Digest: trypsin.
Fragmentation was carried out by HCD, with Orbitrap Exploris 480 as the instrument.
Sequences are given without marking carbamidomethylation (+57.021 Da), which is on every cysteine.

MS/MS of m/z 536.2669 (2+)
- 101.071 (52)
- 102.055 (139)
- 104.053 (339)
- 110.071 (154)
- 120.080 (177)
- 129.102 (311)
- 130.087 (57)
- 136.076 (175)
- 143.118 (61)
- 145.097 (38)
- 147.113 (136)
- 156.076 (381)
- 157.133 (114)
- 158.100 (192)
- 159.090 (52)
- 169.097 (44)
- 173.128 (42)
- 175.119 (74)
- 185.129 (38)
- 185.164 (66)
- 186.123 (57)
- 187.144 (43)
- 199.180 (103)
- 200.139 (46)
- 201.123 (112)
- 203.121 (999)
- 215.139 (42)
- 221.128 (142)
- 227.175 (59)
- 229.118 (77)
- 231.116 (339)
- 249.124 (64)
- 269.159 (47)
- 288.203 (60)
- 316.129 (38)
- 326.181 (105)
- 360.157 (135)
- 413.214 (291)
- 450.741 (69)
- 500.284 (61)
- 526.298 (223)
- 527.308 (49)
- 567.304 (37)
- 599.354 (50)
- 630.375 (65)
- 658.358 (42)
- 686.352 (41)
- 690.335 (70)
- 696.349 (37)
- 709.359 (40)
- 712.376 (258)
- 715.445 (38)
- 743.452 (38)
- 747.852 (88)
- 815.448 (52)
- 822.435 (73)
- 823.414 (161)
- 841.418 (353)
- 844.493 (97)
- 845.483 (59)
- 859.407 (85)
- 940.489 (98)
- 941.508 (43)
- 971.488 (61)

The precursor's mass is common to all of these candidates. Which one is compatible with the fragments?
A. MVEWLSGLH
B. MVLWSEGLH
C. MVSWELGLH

Candidate A. For the b and y ions, the match counts are 10 for A, 6 for B and 6 for C.

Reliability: high
Annotated peaks: 102.06 is imm E | 104.05 is imm M | 110.07 is imm H | 156.08 is y1 | 159.09 is imm W | 173.13 is internal-LS-CO | 201.12 is internal-LS | 203.12 is a2 | 229.12 is internal-VE | 231.12 is b2 | 269.16 is y2 | 316.13 is internal-EW | 326.18 is y3 | 360.16 is b3 | 413.21 is y4 | 526.30 is y5 | 712.38 is y6 | 823.41 is y7-H2O | 841.42 is y7 | 940.49 is y8